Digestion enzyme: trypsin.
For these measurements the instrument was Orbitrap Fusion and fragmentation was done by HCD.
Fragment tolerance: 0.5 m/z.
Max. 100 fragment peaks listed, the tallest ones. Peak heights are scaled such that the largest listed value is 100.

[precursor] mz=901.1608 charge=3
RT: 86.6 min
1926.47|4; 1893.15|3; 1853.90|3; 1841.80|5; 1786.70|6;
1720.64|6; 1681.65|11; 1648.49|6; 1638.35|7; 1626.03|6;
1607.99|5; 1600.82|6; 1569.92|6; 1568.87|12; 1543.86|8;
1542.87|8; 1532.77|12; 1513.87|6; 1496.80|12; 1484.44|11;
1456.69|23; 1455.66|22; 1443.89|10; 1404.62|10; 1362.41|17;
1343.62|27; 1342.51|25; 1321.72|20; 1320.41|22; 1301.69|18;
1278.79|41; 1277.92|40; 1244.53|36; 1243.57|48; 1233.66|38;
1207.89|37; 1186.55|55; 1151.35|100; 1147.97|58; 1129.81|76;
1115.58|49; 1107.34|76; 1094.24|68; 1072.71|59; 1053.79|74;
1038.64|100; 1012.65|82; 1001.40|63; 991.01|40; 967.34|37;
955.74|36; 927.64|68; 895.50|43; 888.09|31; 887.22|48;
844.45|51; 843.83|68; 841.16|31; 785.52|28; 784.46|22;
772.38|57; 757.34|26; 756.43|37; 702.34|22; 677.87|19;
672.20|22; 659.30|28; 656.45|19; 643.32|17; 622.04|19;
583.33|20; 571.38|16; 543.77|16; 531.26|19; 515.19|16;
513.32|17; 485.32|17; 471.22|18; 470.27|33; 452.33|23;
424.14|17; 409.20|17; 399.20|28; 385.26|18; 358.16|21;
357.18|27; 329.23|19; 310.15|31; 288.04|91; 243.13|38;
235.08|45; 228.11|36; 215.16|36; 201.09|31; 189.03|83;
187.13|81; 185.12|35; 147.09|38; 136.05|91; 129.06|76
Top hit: GMVLNYNGK[Carbamyl]LLLVKDIDIQSPTAR - likely / GMVLNYNGK[Carbamyl]LLIVKDIDIQSPTAR - long shot
Leucine and isoleucine cannot be told apart here.
Precursor neutral mass: 2700.461 Da
Annotated peaks, assuming the first: immonium Y (136.05), b2 (189.03), y2-H2O (228.11), b3 (288.04), y3-H2O (329.23), b5 (515.19), y5 (531.26), y6 (659.30), y7 (772.38), y8 (887.22), y8 M+1 (888.09), y17^2 (955.74), y18^2 (1012.65), y19^2 (1094.24), y10 (1115.58), b20^2 (1129.81), y20^2 (1151.35), y21^2 (1207.89), y11 (1243.57), y11 M+1 (1244.53), y13 (1455.66), y13 M+1 (1456.69), y14 (1568.87), y14 M+1 (1569.92), y17-NH3 (1893.15)